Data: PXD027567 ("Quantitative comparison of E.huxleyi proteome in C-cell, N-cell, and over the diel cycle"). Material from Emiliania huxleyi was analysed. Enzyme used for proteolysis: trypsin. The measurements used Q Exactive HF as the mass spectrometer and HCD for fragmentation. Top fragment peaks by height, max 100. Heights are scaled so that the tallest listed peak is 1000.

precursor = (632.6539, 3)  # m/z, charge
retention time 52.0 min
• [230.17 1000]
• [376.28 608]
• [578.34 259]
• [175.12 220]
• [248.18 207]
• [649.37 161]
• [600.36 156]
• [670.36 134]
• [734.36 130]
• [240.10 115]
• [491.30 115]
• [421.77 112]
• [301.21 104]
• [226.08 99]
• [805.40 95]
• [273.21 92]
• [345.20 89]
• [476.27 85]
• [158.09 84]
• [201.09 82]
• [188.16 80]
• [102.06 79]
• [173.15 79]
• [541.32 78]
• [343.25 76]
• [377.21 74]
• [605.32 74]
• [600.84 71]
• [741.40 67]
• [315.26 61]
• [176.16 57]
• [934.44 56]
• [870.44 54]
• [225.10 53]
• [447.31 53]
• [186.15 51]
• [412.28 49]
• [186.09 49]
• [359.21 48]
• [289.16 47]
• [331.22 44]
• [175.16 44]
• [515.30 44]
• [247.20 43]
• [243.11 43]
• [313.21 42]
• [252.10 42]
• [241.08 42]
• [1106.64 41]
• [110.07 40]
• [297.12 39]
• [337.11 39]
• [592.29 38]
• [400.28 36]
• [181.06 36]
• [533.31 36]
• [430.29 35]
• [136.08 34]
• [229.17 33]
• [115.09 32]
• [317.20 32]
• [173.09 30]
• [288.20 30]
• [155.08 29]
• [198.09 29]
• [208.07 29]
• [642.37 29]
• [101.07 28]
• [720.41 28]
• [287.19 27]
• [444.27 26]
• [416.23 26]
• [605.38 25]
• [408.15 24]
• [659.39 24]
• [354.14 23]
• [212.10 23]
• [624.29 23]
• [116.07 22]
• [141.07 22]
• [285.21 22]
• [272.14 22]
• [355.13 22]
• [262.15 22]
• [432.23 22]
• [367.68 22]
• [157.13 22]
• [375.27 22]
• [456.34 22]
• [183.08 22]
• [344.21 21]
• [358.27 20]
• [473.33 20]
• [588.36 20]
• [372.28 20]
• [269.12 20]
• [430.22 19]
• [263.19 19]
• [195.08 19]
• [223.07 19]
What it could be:
* [TMT6plex]-M[Oxidation]VEEAEQNAASDK[TMT6plex] (99%)
PTMs: a TMT 6/10/11-plex tag on the N-terminus, oxidation on M1 and a TMT 6/10/11-plex tag on K13
Error: +2.7 ppm
Share of listed intensity explained: 46%
Bond coverage: 11 of 12
Protein's organism: Emiliania huxleyi
Measured neutral mass: 1894.940 Da
Stretches of unproven order: Q7-N8
Fragment ions:
- immonium Q, 101.07
- immonium E, 102.06
- whole tag, 230.17
- y1-H2O, 358.27
- y1, 376.28
- b1, 377.21
- b2-CH4SO, 412.28
- b2, 476.27
- y2, 491.30
- b3-CH4SO, 541.32
- y3, 578.34
- b3, 605.32
- y4, 649.37
- b4-CH4SO, 670.36
- y5, 720.41
- b4, 734.36
- b5-CH4SO, 741.40
- b5, 805.40
- b6-CH4SO, 870.44
- b6, 934.44